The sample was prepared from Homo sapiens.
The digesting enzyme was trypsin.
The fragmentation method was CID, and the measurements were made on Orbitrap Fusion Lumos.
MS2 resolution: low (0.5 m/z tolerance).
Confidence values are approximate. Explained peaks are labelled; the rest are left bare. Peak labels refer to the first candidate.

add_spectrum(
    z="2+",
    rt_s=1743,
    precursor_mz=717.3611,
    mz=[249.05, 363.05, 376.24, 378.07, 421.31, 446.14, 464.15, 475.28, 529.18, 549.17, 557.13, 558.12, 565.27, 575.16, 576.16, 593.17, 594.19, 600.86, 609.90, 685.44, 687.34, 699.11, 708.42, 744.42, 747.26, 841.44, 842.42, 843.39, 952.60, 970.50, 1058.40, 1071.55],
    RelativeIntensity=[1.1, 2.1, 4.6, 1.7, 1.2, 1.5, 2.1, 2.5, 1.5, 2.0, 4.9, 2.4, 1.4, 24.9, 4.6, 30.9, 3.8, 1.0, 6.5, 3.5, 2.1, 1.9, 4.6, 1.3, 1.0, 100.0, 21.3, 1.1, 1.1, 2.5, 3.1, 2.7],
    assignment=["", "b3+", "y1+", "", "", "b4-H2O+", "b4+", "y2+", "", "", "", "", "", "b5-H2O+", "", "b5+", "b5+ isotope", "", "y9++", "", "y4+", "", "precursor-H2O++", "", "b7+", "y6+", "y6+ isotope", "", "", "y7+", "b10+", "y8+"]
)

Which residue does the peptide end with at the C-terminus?
Lysine, written K.

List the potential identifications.
SQM[Oxidation]TEPGPDVK[TMT6plex], confident, 99%